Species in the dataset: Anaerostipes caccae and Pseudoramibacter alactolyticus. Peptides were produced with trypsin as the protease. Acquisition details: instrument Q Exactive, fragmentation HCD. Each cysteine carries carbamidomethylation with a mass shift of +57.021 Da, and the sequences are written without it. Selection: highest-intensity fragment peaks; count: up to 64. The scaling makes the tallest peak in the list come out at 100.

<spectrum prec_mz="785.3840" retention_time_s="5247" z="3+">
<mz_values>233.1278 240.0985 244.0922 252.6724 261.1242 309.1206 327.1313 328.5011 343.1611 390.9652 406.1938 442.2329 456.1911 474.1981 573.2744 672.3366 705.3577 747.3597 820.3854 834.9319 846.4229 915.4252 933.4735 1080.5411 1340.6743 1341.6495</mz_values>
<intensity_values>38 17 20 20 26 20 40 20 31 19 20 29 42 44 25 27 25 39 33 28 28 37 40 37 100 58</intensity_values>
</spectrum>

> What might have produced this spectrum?
  (-17.03)-QQSFVVNEVPYFIDWIDGSK (99%)

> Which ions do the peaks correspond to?
406.1938 -> y(4) | 705.3577 -> y(6) | 820.3854 -> y(7) | 933.4735 -> y(8) | 1080.5411 -> y(9) | 240.0985 -> b(2) | 327.1313 -> b(3) | 474.1981 -> b(4) | 573.2744 -> b(5) | 672.3366 -> b(6) | 915.4252 -> b(8) | 309.1206 -> b(3)-H2O | 456.1911 -> b(4)-H2O | 233.1278 -> int. PY-CO | 244.0922 -> int. NE | 261.1242 -> int. PY | 343.1611 -> int. VNE | 442.2329 -> int. VVNE

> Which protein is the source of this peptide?
DUF1833 domain-containing protein (ANACAC_00610, B0MAN5, Anaerostipes caccae), residues 136 to 155.

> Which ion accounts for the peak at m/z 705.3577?
m/z 705.3577 represents y(6), namely the last 6 residues (WIDGSK), charge 1+.

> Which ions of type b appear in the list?
b2, b3, b4, b5, b6 and b8.

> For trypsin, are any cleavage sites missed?
No site was missed.